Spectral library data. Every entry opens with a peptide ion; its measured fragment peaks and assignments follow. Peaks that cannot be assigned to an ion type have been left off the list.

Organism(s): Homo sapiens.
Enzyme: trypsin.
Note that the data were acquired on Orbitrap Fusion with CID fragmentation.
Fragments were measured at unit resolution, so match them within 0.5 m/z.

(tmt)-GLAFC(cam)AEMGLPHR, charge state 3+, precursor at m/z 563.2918
355.82; 94 [y6^2]
409.28; 1000 [y3]
410.25; 167 [y3 isotope]
425.27; 164 [b6^2]
471.35; 257 [b3]
489.72; 292 [b7^2]
522.23; 165 [y4]
535.85; 96 [y9^2]
555.27; 109 [b8^2]
579.37; 665 [y5]
580.35; 183 [y5 isotope]
583.85; 323 [b9^2]
618.42; 242 [b4]
619.30; 87 [b4 isotope]
710.37; 357 [y6]
711.34; 191 [y6 isotope]
757.46; 246 [b12^2]
778.43; 281 [b5]
779.42; 75 [b5 isotope]
839.43; 209 [y7]
849.44; 216 [b6]
910.50; 96 [y8]
978.49; 327 [b7]
979.46; 124 [b7 isotope]
1166.55; 96 [b9]
Chance of being right: 0.99

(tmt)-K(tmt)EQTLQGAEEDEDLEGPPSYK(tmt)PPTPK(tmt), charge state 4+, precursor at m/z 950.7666
473.39; 198 [y2]
658.15; 233 [b8^2]
716.47; 125 [b2]
722.41; 168 [b9^2]
768.60; 734 [y5]
769.45; 270 [y5 isotope]
785.64; 693 [y10^2]
814.18; 1000 [y11^2]
844.53; 542 [b3]
845.53; 165 [b3 isotope]
878.72; 413 [y12^2]
909.11; 264 [b12^2 or y21-H2O^3]
935.44; 438 [y13^2]
966.39; 243 [b13^2]
1011.89; 896 [b21^3]
1023.19; 268 [b14^2]
1057.28; 153 [y15^2]
1087.84; 804 [b15^2]
1115.03; 136 [y16^2]
1116.26; 725 [b16^2]
1179.39; 130 [y17^2]
1243.87; 147 [b7 or y18^2]
Chance of being right: 0.99

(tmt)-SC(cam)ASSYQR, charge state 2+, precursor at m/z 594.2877
477.34; 100 [b2]
548.38; 174 [b3]
585.43; 1000 [precursor-H2O^2]
635.28; 184 [b4]
640.33; 84 [y5]
704.33; 194 [b5-H2O]
711.33; 115 [y6]
722.36; 276 [b5]
871.39; 150 [y7]
885.45; 224 [b6]
886.43; 97 [b6 isotope]
985.53; 85 [a7]
1013.45; 306 [b7]
1014.48; 132 [b7 isotope]
Chance of being right: 0.99

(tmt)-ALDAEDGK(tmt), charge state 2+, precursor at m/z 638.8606
376.24; 614 [y1]
433.22; 778 [y2]
434.15; 225 [y2 isotope]
529.31; 1000 [b3]
729.39; 169 [b5]
748.52; 596 [y5]
749.50; 212 [y5 isotope]
844.40; 613 [b6]
845.24; 158 [b6 isotope]
901.56; 236 [b7]
Chance of being right: 0.98

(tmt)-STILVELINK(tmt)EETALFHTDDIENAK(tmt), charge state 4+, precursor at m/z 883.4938
376.23; 262 [y1]
561.37; 491 [y3]
636.40; 177 [y9^2]
690.44; 484 [y4]
691.40; 178 [y4 isotope]
785.61; 214 [b10^2]
803.46; 257 [y5]
833.66; 386 [b18^3]
850.28; 173 [b11^2]
871.91; 283 [b19^3]
872.59; 419 [b6]
910.55; 1000 [b20^3]
918.68; 257 [y6]
948.02; 524 [b21^3]
991.25; 943 [b22^3]
1000.52; 158 [b14^2]
1033.44; 192 [y7]
1130.84; 358 [b16^2]
1134.63; 235 [y8]
1135.63; 181 [y8 isotope]
Chance of being right: 0.99